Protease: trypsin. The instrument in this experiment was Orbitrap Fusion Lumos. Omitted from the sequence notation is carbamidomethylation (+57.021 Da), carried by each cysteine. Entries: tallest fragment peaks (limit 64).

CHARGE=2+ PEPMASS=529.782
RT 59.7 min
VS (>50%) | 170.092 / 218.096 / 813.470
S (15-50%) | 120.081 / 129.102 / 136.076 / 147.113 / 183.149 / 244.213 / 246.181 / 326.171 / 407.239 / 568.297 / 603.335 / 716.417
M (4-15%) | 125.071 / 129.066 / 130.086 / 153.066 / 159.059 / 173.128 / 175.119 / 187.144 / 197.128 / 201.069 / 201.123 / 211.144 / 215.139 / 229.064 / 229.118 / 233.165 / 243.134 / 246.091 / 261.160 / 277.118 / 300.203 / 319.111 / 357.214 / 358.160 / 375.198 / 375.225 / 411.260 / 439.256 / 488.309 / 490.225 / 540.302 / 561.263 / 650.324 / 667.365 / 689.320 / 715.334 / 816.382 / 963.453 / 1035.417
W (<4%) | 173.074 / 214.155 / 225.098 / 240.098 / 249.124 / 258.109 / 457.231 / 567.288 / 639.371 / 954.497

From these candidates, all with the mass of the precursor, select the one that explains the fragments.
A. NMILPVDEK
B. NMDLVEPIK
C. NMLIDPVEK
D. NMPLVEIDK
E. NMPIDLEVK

E (NMPIDLEVK). Number of matched b and y ions: 4 for A, 4 for B, 5 for C, 7 for D and 9 for E.

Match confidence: high, 99%
Fragment ions: 147.113: y1 | 246.181: y2 | 375.225: y3 | 488.309: y4 | 603.335: y5 | 716.417: y6 | 813.470: y7 | 407.239: y7(2+) | 246.091: b2 | 129.102: y1-H2O | 130.086: y1-NH3 | 357.214: y3-H2O | 229.064: b2-NH3 | 218.096: a2 | 326.171: internal PID | 358.160: internal DLE | 439.256: internal PIDL | 457.231: internal DLEV | 568.297: internal PIDLE | 667.365: internal PIDLEV